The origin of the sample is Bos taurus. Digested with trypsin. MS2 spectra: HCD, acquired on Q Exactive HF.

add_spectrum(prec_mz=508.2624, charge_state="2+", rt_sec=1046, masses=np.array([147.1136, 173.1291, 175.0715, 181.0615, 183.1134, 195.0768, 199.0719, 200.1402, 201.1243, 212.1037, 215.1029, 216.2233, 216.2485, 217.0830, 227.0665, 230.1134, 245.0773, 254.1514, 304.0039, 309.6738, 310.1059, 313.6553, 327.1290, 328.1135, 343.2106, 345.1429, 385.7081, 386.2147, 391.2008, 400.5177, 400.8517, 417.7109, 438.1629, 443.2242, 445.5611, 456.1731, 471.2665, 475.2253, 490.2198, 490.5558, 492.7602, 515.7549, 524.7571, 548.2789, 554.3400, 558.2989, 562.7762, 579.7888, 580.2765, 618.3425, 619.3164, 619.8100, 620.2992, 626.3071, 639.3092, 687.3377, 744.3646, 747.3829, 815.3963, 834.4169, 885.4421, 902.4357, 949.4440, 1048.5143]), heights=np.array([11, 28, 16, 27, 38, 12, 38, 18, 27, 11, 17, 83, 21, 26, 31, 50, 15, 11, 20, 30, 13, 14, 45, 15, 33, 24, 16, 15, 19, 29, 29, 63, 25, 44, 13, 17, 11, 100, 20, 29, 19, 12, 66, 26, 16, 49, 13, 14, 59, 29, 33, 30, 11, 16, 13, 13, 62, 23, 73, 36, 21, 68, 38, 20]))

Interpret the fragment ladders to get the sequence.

The precursor's neutral mass is 1014.510 Da, given m/z 508.2624 and charge 2+.

Beginning at water plus a proton (19.018), read the y ions from the C-terminus:
y? 343.2106: +324.1928 = a gap, left open
y? 471.2665: +128.0559 = Q
y? 558.2989: +87.0324 = S
y? 687.3377: +129.0388 = E
y? 744.3646: +57.0269 = G
y? 815.3963: +71.0317 = A
y? 902.4357: +87.0394 = S
The gap from the last y ion to the whole peptide (MH+) is 113.08, which corresponds to L/I

Combined: LSAGESQ[324.1928]. These steps give only the mass of each gap. Read L as L or I.

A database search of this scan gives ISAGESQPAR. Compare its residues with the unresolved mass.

- PAR: calculated 324.191, observed 324.1928
Whole peptide: calculated 1014.509 Da, measured 1014.510.

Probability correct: 0.99
Matched peaks:
mz,ion
173.13,a2
183.11,b2-H2O
201.12,b2
254.15,b3-H2O
327.13,internal ESQ-H2O
343.21,y3
345.14,internal ESQ
471.27,y4
558.30,y5
687.34,y6
744.36,y7
815.40,y8
902.44,y9
Apparently also in the isolation window: EDTQVDSEARPM(ox)K/3 at m/z 507.90, with y1 147.11, b2 245.08, y3 391.20, y5 618.34, y6 747.38, y7 834.42, y8 949.44, y9 1048.51